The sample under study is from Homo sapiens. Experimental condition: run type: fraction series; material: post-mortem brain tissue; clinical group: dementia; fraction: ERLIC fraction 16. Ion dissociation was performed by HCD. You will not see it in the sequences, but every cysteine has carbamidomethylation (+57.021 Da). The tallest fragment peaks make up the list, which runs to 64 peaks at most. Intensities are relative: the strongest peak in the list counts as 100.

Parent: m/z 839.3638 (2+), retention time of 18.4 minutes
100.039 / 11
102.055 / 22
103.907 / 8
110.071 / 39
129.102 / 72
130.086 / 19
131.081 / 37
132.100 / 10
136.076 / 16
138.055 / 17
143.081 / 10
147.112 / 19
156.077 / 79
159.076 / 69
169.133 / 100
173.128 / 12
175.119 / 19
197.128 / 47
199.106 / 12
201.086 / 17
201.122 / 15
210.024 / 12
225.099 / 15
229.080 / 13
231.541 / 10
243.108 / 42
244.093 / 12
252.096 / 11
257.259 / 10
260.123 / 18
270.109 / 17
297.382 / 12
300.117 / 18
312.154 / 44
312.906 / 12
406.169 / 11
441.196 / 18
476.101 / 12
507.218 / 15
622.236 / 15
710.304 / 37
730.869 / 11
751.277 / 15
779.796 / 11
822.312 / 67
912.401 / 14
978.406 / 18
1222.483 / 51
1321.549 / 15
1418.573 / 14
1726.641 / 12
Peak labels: 156.08 y1+; 243.11 y2+; 406.17 y3+; 507.22 y4+; 622.24 y5+; 751.28 y6+; 822.31 y7+; 978.41 y9+; 1222.48 y11+; 1321.55 y12+; 159.08 b2+; 260.12 b3+; 225.10 y2-H2O+; 131.08 a2+; 169.13 internal-PV-CO; 197.13 internal-PV; 199.11 internal-TP; 201.09 internal-AE; 312.15 internal-PVD; 441.20 internal-PVDE; 102.06 imm(E); 110.07 imm(H); 136.08 imm(Y)
Leading candidate: SATPVDEGVAEDTYSH
Certainty: very high, 99%
PTMs: none
Chemical formula: C70H104N18O30
Calculated monoisotopic mass: 1676.7166 Da
Cleavages seen: 12 of 15
From protein: Microtubule-associated protein 1B (MAP1B, P46821)
Species: Homo sapiens
Observed mass: 1676.713 Da